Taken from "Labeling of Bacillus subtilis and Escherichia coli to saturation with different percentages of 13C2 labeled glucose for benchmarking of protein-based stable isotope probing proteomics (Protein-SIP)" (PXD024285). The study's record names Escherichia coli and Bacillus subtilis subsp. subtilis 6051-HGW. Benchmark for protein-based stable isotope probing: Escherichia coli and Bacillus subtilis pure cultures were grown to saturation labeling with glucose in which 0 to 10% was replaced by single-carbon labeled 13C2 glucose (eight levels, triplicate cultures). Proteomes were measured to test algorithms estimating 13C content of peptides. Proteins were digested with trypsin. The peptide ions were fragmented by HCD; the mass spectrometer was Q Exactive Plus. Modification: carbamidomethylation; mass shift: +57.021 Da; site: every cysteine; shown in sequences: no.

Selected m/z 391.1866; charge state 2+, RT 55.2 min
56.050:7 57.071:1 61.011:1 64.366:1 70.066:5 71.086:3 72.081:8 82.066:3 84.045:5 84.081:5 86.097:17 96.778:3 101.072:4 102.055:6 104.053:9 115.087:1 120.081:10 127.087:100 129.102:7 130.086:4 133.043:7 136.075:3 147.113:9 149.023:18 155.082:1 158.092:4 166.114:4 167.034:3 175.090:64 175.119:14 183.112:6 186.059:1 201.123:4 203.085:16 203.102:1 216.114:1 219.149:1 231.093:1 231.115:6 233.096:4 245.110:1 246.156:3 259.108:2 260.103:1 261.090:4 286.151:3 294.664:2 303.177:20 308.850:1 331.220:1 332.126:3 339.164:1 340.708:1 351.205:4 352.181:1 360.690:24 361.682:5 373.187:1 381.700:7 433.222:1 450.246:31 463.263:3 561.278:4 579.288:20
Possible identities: {"AMEFGAR": "confident"}
Mass error: -0.3 ppm
Share of listed intensity explained: 41%
Bonds covered: 5 of 6
Protein's organism: Escherichia coli
Residues the ladder does not order: A1-M2
Assignments:
immonium E-H2O	84.05
immonium E	102.06
immonium M	104.05
immonium F	120.08
y1-NH3+	158.09
a2+	175.09
y1+	175.12
b2+	203.09
y2+	246.16
y3-NH3+	286.15
y3+	303.18
b3+	332.13
y4-NH3+	433.22
y4+	450.25
y5-H2O+	561.28
y5+	579.29